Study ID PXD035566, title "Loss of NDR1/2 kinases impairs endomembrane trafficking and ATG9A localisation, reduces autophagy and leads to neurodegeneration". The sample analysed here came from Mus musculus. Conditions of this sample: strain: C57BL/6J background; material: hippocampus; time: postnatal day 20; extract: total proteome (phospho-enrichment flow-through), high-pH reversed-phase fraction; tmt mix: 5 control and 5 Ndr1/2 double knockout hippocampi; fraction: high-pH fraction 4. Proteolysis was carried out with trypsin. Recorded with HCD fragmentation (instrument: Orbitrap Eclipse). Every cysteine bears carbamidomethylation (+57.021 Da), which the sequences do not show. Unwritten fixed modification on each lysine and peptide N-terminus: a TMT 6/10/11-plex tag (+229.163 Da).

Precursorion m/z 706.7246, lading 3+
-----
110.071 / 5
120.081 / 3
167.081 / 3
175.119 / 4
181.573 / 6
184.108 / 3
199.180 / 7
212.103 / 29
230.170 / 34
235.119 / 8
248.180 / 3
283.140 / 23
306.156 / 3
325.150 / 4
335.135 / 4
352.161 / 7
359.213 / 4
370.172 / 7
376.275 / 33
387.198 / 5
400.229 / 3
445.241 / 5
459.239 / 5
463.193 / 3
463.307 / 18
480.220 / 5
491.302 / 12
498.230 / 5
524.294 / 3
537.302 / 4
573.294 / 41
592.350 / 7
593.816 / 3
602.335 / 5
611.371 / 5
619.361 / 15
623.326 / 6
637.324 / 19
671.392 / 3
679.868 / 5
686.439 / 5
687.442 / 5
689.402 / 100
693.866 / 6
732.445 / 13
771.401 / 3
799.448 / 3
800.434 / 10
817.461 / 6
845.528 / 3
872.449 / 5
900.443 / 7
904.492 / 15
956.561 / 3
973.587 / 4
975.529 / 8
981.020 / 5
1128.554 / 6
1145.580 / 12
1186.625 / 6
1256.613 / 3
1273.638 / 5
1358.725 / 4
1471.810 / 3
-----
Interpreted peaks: {"573.294": "b7^2", "230.170": "cleaved tag", "376.275": "y1", "637.324": "b8^2", "619.361": "y3", "732.445": "y4", "491.302": "y2", "1145.580": "b7", "900.443": "b5-17", "592.350": "y8-18^2", "693.866": "b9^2", "1128.554": "b7-17", "602.335": "y3-17", "1273.638": "b8", "459.239": "b5^2", "611.371": "b3-17", "359.213": "b1", "973.587": "y6", "845.528": "y5", "1256.613": "b8-17", "956.561": "y6-17", "771.401": "b4-17"}
Rank 1: ELRCELDQLLQDK
Match confidence: secure, 99%
Modified residues: only the fixed ones
Bond coverage: 8 of 12
Order not shown by the fragments: L2-E5, L6-D7